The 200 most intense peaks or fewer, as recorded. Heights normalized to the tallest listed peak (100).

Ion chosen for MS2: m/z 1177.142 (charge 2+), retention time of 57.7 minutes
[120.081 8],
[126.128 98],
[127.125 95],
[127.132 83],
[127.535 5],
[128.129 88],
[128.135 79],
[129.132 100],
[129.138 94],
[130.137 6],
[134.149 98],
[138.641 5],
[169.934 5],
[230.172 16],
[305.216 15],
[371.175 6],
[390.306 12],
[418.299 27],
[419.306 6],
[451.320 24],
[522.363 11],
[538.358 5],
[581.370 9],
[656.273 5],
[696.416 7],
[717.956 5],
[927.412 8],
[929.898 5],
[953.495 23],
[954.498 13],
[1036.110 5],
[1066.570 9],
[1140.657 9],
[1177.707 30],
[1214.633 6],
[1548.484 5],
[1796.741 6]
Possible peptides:
1. (+304.21)-IYQEDIFPC(+57.02)LTFAK(+304.21): 99%
Mods: a TMTpro tag on the N-terminus, carbamidomethylation on C9 and a TMTpro tag on K14
Monoisotopic mass: 2352.2685 Da
Cleavages seen: 7 of 13
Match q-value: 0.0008
From protein: Rab-3A-interacting protein (Rab3ip, Q68EF0)
Taxon: Mus musculus
Neutral mass: 2352.269 Da
Assigned peaks: 451.320 y1, 522.363 y2, 1140.657 y7, 418.299 b1, 581.370 b2, 953.495 b5, 1066.570 b6, 390.306 a1, 371.175 PC(+57.02)L internal, 120.081 immonium F, 305.216 intact tag, 126.128 reporter, 127.125 reporter, 127.132 reporter, 128.129 reporter, 128.135 reporter, 129.132 reporter, 129.138 reporter, 130.137 reporter, 134.149 reporter, 419.306 b1 iso1, 954.498 b5 iso1

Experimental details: The sample originates from Mus musculus. The sample: material: medial prefrontal cortex. Protease: trypsin. Acquisition was done on Orbitrap Fusion Lumos.